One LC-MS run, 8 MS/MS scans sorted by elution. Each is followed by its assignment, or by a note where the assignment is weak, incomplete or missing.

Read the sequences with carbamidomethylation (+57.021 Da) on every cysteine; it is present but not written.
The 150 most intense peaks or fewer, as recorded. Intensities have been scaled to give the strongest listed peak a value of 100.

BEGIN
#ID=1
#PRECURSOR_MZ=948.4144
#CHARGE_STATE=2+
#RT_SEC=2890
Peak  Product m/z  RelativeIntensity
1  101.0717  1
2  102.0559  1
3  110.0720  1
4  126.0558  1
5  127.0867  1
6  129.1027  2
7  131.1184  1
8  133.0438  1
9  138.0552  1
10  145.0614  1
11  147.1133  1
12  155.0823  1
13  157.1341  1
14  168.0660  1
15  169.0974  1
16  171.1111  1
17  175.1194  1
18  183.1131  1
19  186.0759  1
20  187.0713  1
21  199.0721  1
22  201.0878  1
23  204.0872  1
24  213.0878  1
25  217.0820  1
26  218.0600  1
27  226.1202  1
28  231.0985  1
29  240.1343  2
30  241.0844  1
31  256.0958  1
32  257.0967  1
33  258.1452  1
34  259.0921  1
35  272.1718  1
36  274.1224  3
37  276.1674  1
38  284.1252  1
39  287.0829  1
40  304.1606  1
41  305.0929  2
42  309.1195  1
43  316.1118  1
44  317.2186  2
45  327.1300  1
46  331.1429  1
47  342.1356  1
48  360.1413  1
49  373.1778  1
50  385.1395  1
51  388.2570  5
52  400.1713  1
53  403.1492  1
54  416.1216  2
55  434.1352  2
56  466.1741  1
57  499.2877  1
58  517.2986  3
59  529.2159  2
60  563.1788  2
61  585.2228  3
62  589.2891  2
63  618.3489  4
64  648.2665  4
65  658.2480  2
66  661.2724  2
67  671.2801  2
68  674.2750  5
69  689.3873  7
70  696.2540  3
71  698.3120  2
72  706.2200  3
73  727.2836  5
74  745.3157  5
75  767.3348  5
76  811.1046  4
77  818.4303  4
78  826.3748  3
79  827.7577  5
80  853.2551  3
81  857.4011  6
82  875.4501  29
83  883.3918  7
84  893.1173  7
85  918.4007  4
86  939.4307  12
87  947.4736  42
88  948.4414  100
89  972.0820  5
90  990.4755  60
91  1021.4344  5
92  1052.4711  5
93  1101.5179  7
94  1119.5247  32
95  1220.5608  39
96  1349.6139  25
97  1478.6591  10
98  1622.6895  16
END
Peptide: LCGSEETEN(+0.98)GEATEAAVK (confidence 99%)
Modified residues: deamidation on N9
Error: +2.1 ppm
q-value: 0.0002
Source protein: Centromere/microtubule binding protein,putative (BN1205_031650, B9PZG9)
Residues: 414-431
Protein's organism: Toxoplasma gondii
Peak labels: 102.0559 is imm E, 129.1027 is y1-H2O, 133.0438 is imm C(cam), 145.0614 is internal GS, 147.1133 is y1, 187.0713 is internal GE, 199.0721 is internal SE-H2O, 201.0878 is internal EA, 213.0878 is internal ET-H2O, 217.0820 is internal SE, 218.0600 is internal CG, 231.0985 is internal ET, 241.0844 is internal EE-H2O, 259.0921 is internal EE, 274.1224 is b2, 287.0829 is internal CGS-H2O, 305.0929 is internal CGS, 317.2186 is y3, 331.1429 is b3, 360.1413 is internal EET, 388.2570 is y4, 400.1713 is b4-H2O, 403.1492 is internal GSEE, 434.1352 is internal CGSE, 499.2877 is y5-H2O, 517.2986 is y5, 529.2159 is b5-H2O, 618.3489 is y6, 658.2480 is b6-H2O, 689.3873 is y7, 818.4303 is y8, 875.4501 is y9, 990.4755 is y10, 1101.5179 is y11-H2O, 1119.5247 is y11, 1220.5608 is y12, 1349.6139 is y13, 1478.6591 is y14, 1622.6895 is y16

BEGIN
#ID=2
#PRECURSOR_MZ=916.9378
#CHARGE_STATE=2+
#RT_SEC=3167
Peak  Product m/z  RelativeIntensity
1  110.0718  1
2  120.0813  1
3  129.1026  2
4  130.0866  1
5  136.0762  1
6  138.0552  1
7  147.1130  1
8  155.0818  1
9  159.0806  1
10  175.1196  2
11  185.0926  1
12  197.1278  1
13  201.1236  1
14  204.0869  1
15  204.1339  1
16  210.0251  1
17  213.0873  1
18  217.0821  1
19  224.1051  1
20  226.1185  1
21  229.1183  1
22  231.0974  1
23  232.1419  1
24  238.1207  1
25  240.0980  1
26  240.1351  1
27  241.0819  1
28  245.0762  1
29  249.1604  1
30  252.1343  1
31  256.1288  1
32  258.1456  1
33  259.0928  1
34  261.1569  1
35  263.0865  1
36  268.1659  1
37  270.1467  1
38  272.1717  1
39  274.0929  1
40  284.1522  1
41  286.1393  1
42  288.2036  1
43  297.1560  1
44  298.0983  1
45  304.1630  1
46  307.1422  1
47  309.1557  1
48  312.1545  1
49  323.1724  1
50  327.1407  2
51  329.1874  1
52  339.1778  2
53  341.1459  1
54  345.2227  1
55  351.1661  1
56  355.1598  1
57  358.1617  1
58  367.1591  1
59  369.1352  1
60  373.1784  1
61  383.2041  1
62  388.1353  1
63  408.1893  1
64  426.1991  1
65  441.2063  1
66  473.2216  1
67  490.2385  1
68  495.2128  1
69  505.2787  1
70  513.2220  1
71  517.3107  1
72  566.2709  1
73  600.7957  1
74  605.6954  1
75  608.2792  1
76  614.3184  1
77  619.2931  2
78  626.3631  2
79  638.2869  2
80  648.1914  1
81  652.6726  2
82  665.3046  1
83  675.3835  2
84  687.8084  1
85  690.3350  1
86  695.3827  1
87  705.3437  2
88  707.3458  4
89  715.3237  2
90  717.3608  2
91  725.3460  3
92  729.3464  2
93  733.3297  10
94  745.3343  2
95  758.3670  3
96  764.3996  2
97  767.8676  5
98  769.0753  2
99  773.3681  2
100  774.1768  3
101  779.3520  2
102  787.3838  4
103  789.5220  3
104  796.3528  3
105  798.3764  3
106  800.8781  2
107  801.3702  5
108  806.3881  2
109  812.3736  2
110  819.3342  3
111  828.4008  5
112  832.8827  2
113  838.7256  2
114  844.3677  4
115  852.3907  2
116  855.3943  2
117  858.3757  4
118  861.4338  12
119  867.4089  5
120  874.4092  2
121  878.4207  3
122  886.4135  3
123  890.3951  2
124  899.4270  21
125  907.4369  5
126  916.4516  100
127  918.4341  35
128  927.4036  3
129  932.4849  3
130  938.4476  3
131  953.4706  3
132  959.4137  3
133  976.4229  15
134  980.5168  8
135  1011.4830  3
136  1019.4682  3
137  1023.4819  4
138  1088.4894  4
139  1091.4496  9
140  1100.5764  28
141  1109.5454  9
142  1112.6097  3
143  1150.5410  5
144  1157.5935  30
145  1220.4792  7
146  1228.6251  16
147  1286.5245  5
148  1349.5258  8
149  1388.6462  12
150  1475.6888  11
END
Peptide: SPATSCAGPAAGASETAGLR isolated at M+1 (confidence 99%)
Modified residues: only the fixed ones
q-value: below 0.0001
Peak labels: 175.1196 is y1, 185.0926 is b2, 226.1185 is internal AGP, 238.1207 is b3-H2O, 240.1351 is internal PAA, 252.1343 is internal PAT-H2O, 256.1288 is b3, 270.1467 is internal PAT, 288.2036 is y2, 297.1560 is internal AGPA, 345.2227 is y3, 426.1991 is b5-H2O, 517.3107 is y5, 729.3464 is y16-H2O++, 787.3838 is y8-NH3, 861.4338 is y9, 907.4369 is prec-H2O++, 932.4849 is y10, 1100.5764 is y12, 1157.5935 is y13, 1228.6251 is y14, 1388.6462 is y15, 1475.6888 is y16

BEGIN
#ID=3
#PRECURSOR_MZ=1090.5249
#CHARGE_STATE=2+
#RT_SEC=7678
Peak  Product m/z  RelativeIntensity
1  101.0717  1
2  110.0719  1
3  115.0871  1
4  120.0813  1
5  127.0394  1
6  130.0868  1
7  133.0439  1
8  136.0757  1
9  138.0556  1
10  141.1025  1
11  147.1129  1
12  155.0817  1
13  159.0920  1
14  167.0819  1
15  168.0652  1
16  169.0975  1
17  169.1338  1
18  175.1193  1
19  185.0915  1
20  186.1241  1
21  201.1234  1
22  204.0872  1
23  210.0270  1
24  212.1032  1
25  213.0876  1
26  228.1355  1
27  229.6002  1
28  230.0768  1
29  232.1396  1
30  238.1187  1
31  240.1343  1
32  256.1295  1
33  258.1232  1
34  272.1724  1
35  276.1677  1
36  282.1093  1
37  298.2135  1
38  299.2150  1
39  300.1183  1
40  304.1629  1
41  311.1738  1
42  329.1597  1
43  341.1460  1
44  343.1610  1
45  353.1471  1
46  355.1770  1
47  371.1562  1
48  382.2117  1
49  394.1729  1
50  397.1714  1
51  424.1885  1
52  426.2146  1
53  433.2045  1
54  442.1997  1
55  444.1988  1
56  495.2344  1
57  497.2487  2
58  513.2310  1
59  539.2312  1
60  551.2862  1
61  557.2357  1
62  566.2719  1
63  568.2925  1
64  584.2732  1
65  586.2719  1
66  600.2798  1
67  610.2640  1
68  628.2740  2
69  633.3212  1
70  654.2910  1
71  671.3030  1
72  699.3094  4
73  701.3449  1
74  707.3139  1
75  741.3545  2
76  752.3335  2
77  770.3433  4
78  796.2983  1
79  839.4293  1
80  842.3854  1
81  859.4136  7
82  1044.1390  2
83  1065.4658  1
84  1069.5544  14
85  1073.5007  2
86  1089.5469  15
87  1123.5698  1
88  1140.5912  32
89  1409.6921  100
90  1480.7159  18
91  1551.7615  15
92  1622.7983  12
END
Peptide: DSPAWAAAPGDAPLPETVEER isolated at M+1 (confidence 90%)
Modified residues: none
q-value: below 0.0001
Source protein: Uncharacterized protein (BN1205_052350, B9QH98)
Residues: 568-588
Protein's organism: Toxoplasma gondii
Peak labels: 141.1025 is internal PA-CO, 155.0817 is internal PG, 159.0920 is imm W, 167.0819 is internal SP-H2O, 169.0975 is internal PA, 175.1193 is y1, 185.0915 is internal SP, 201.1234 is internal TV, 238.1187 is internal SPA-H2O, 240.1343 is internal AAP, 256.1295 is internal SPA, 258.1232 is internal AW, 282.1093 is b3-H2O, 300.1183 is b3, 304.1629 is y2, 311.1738 is internal AAAP, 329.1597 is internal AWA, 341.1460 is internal APGD, 343.1610 is a4, 353.1471 is b4-H2O, 355.1770 is internal PAW, 371.1562 is b4, 426.2146 is internal PAWA, 433.2045 is y3, 497.2487 is internal PAWAA, 539.2312 is b5-H2O, 551.2862 is internal PGDAPL, 557.2357 is b5, 600.2798 is a6, 610.2640 is b6-H2O, 628.2740 is b6, 633.3212 is y5, 699.3094 is b7, 752.3335 is b8-H2O, 770.3433 is b8, 842.3854 is y7-NH3, 859.4136 is y7, 1069.5544 is y9, 1123.5698 is y10-NH3, 1140.5912 is y10, 1409.6921 is y13, 1480.7159 is y14, 1551.7615 is y15, 1622.7983 is y16

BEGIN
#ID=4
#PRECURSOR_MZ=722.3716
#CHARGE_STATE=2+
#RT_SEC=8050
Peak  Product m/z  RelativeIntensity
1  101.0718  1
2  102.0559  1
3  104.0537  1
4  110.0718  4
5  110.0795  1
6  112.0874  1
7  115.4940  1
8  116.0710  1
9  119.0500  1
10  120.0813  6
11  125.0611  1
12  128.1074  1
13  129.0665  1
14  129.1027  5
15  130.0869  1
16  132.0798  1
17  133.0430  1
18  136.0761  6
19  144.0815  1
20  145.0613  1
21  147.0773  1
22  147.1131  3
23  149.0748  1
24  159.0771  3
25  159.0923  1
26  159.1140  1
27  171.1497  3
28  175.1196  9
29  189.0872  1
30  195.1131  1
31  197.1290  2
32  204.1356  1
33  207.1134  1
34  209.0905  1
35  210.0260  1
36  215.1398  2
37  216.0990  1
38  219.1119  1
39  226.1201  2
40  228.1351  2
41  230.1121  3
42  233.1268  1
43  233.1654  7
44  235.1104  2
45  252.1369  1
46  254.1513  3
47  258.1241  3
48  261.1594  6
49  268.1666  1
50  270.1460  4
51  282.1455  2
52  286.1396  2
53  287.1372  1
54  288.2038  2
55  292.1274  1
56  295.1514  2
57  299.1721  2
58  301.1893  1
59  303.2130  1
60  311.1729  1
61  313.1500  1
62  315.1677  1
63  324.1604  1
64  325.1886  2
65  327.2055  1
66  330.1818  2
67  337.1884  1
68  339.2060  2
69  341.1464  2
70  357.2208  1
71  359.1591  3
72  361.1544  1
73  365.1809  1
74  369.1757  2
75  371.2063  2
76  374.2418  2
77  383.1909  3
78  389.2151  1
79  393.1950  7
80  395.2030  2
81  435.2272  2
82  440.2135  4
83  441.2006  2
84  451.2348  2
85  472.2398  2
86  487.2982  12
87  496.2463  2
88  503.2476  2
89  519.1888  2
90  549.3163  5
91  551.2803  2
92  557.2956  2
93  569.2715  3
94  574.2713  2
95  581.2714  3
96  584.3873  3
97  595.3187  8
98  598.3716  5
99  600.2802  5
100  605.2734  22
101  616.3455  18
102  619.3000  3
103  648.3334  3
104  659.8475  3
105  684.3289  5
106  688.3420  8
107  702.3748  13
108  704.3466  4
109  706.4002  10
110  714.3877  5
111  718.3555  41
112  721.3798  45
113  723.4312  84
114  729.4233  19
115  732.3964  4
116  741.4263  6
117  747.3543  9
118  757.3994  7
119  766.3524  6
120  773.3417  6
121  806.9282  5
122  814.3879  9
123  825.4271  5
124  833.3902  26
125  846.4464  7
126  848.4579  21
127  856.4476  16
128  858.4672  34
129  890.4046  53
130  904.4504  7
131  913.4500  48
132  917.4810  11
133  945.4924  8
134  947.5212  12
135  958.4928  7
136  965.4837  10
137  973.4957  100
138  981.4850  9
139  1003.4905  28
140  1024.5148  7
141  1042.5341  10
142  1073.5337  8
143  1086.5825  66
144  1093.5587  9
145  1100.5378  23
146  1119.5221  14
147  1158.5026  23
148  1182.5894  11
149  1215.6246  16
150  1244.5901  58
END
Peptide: VVSGPLGDIPDMSR isolated at M+1 (confidence 99%)
Modified residues: none
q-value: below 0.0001
Source protein: WD domain, G-beta repeat-containing protein (TGRH88_076490, A0A7J6K469)
Residues: 1861-1874
Protein's organism: Toxoplasma gondii
Peak labels: 104.0537 is imm M, 112.0874 is imm R-NH3, 171.1497 is a2, 175.1196 is y1, 268.1666 is b3-H2O, 286.1396 is internal LGD, 325.1886 is b4-H2O, 383.1909 is internal PLGD, 393.1950 is y3, 441.2006 is internal DIPD, 605.2734 is y5, 718.3555 is y6, 833.3902 is y7, 890.4046 is y8, 1003.4905 is y9, 1100.5378 is y10, 1244.5901 is y12

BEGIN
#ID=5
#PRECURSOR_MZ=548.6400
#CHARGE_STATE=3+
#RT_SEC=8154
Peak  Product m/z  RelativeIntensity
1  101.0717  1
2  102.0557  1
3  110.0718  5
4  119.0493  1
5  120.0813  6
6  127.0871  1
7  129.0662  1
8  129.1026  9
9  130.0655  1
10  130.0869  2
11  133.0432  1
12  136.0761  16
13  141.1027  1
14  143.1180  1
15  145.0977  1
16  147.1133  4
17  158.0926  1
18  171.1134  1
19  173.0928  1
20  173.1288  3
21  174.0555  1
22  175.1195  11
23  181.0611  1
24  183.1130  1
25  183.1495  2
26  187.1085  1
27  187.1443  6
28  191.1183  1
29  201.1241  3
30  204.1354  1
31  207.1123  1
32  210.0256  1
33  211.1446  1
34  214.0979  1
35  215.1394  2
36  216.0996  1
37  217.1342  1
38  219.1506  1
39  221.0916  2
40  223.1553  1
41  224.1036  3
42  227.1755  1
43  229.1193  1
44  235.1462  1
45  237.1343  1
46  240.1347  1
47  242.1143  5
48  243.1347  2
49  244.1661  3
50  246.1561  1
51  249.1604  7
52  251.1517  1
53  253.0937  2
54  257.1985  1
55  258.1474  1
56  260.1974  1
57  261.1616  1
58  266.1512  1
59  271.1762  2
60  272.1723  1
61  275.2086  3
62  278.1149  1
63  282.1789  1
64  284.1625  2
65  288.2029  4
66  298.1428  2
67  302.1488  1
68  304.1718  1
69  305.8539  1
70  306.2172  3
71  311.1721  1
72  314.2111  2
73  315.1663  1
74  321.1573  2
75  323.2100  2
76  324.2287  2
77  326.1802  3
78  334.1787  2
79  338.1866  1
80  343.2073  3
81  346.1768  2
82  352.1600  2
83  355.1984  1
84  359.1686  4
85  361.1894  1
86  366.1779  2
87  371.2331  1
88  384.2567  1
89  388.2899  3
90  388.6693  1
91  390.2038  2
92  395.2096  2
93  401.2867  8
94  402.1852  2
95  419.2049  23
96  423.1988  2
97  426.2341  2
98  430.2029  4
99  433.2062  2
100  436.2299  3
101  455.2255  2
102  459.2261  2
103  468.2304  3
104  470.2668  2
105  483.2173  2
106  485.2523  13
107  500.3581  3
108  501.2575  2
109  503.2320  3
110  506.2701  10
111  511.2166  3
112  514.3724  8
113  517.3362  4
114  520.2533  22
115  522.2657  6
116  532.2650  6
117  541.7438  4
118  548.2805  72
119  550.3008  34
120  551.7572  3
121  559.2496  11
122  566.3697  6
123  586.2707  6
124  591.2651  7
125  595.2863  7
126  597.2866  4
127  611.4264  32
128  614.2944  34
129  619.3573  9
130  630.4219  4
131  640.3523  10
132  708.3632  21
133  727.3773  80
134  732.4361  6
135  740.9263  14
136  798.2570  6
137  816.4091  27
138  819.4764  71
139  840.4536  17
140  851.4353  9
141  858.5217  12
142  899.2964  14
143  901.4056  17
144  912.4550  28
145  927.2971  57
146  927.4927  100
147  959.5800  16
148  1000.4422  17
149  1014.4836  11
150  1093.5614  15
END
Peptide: YGIN(+0.98)HVTDLIEIKK (confidence 85%)
Modified residues: deamidation on N4
Error: +3.1 ppm
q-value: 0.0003
Source protein: 60S ribosomal protein L7a (BN1205_073140, B9PKF7)
Residues: 145-158
Protein's organism: Toxoplasma gondii
Peak labels: 102.0557 is imm E, 110.0718 is imm H, 129.1026 is y1-H2O, 130.0869 is y1-NH3, 136.0761 is imm Y, 147.1133 is y1, 221.0916 is b2, 257.1985 is y2-H2O, 275.2086 is y2, 334.1787 is b3, 388.2899 is y3, 517.3362 is y4, 586.2707 is b5, 630.4219 is y5, 740.9263 is y13++, 858.5217 is y7, 901.4056 is b8, 959.5800 is y8, 1014.4836 is b9

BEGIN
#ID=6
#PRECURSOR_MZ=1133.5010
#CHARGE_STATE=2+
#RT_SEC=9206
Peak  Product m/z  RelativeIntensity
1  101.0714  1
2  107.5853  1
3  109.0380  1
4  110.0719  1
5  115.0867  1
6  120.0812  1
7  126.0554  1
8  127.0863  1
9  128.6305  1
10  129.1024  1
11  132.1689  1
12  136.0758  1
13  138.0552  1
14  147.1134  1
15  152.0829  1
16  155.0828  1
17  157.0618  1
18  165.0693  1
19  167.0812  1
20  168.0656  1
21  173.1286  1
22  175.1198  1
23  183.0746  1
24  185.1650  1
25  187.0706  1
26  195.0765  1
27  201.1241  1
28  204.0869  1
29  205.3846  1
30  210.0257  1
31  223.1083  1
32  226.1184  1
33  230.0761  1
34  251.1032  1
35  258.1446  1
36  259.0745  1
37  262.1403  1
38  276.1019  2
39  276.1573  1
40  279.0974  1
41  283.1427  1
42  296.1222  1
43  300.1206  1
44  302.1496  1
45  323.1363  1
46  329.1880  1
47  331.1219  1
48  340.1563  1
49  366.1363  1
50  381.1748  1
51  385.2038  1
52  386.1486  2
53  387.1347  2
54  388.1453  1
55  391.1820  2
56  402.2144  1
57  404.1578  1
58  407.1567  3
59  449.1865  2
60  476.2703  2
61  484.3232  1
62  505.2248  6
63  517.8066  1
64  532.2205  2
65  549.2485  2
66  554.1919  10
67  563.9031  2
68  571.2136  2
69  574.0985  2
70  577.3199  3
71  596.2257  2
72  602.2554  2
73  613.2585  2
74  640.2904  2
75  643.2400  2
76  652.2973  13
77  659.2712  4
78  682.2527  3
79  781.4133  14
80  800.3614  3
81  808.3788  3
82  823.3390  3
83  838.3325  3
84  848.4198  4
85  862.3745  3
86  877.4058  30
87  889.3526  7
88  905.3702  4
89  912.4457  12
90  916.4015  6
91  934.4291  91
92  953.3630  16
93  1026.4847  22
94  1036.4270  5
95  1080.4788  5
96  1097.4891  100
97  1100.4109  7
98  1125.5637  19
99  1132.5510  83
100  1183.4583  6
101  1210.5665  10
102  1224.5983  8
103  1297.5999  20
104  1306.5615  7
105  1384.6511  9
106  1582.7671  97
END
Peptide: DYQM(+15.99)QPTCVVNMGFTTIDK isolated at M+2 (confidence 75%) / DYQM(+15.99)Q(+0.98)PTCVVNMGFTTIDK isolated at M+1 (confidence 10%)
The extra dalton could be deamidation or an isotope peak.
Source protein: Peptidase domain-containin Ubiquilin-4 (BN1205_095700, A0A125YU42)
Residues: 82-100
Protein's organism: Toxoplasma gondii
Peak labels for the first candidate: 101.0714 is imm Q, 120.0812 is imm F, 129.1024 is y1-H2O, 136.0758 is imm Y, 147.1134 is y1, 251.1032 is a2, 262.1403 is y2, 279.0974 is b2, 404.1578 is internal QM(+15.99)Q, 407.1567 is b3, 476.2703 is y4, 554.1919 is b4, 577.3199 is y5, 682.2527 is b5, 781.4133 is y7, 912.4457 is y8, 1026.4847 is y9, 1125.5637 is y10, 1384.6511 is y12, 1582.7671 is y14

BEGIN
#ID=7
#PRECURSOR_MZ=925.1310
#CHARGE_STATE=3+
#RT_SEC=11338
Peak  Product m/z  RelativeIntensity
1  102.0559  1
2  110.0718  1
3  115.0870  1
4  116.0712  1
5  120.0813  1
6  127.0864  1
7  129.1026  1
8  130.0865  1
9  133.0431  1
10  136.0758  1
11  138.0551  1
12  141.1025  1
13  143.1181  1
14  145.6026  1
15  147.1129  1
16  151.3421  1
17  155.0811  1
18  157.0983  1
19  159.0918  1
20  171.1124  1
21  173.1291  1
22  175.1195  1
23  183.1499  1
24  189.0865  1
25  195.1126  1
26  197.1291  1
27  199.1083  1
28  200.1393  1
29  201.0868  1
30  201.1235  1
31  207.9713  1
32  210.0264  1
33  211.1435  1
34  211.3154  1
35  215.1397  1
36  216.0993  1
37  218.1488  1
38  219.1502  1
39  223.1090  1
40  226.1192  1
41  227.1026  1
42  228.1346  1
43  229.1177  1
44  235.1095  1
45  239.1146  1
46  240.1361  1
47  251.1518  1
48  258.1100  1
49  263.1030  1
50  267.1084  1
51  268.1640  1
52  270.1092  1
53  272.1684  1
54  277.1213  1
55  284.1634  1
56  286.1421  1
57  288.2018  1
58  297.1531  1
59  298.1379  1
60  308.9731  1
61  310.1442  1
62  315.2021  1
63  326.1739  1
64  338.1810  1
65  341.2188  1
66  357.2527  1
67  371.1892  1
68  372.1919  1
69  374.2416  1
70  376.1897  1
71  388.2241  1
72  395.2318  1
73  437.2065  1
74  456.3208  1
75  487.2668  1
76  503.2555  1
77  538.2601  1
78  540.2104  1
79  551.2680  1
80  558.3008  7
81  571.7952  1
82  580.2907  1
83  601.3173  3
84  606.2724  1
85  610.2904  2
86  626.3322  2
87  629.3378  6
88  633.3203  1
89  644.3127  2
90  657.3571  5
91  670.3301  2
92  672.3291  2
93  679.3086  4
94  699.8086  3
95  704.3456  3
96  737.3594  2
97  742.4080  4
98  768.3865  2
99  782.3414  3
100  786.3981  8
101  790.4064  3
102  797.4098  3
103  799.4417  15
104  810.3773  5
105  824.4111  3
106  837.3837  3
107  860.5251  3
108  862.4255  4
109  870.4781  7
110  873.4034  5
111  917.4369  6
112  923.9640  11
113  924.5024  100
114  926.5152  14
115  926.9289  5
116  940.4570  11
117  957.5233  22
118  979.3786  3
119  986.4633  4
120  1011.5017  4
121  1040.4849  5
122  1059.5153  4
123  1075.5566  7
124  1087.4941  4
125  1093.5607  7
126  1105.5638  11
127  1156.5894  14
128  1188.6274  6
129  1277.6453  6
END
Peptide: GSEHEAPTTSFNVGLSSLSAGLAPAGASR isolated at M+2 (confidence 80%)
Peak labels: 102.0559 is imm E, 110.0718 is imm H, 120.0813 is imm F, 175.1195 is y1, 216.0993 is internal SAG, 226.1192 is internal PAG, 240.1361 is internal APA, 298.1379 is internal EAP, 372.1919 is y4-H2O, 437.2065 is internal TTSF, 540.2104 is b5, 558.3008 is y6, 629.3378 is y7, 679.3086 is b13++, 742.4080 is y8, 799.4417 is y9, 870.4781 is y10, 957.5233 is y11

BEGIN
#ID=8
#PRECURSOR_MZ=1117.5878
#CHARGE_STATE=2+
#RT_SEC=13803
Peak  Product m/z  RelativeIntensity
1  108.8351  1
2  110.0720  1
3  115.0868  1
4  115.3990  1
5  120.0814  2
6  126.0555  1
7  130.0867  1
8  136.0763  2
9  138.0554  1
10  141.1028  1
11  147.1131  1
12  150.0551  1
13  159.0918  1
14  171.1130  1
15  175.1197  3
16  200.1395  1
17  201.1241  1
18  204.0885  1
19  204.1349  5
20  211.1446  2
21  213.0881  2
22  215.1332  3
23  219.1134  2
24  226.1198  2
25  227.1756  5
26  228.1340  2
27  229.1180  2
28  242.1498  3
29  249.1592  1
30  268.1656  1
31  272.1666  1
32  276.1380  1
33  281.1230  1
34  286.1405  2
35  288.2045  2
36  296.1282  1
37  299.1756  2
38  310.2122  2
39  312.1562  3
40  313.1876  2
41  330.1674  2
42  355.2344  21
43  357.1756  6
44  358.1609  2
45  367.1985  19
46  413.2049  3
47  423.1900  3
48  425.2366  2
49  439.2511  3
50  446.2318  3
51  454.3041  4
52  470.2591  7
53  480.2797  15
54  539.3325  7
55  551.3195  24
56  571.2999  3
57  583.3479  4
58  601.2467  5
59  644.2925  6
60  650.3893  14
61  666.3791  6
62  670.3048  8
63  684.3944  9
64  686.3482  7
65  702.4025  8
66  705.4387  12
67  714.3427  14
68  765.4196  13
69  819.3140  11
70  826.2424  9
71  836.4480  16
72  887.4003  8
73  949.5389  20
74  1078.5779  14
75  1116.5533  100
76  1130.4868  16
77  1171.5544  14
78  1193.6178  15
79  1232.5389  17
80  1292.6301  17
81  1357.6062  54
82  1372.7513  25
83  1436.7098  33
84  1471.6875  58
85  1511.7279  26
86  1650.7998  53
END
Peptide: LLQVETLDQDELADVALYGK isolated at M+1 (confidence 99%)
Modified residues: none
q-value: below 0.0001
Source protein: Chloroquine resistance marker (BN1205_068900, B9Q8D8)
Residues: 356-375
Protein's organism: Toxoplasma gondii
Peak labels: 130.0867 is y1-NH3, 136.0763 is imm Y, 147.1131 is y1, 171.1130 is internal VA, 200.1395 is internal QV-CO, 201.1241 is internal VE-CO, 204.1349 is y2, 227.1756 is b2, 228.1340 is internal QV, 229.1180 is internal VE, 242.1498 is internal LQ, 286.1405 is internal ADV, 312.1562 is internal VET-H2O, 330.1674 is internal VET, 355.2344 is b3, 357.1756 is internal QVE, 358.1609 is internal DEL, 367.1985 is y3, 454.3041 is b4, 470.2591 is internal LQVE, 480.2797 is y4, 551.3195 is y5, 583.3479 is b5, 650.3893 is y6, 666.3791 is b6-H2O, 684.3944 is b6, 765.4196 is y7, 836.4480 is y8, 949.5389 is y9, 1078.5779 is y10, 1193.6178 is y11

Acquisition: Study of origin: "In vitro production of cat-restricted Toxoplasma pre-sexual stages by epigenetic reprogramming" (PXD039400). The study's record names Homo sapiens and Toxoplasma gondii RH. Infected human fibroblasts were lysed in cell lysis buffer. Proteins were stacked on a NuPAGE gel and digested in-gel with trypsin. NanoLC-MS/MS used a 200 cm µPAC column, a 360-min gradient and a Q Exactive HF. Experimental condition: strain: RH AP2XII-1 mAID / AP2XI-2 mAID; material: infected human foreskin fibroblast cells; genotype: AP2XII-1 and AP2XI-2 conditional double knockdown (auxin-inducible degron); treatment: indole-3-acetic acid (AP2 depletion); time: 48 h; medium: DMEM with 10% fetal bovine serum. Proteolysis: trypsin. Acquisition was done on Q Exactive HF.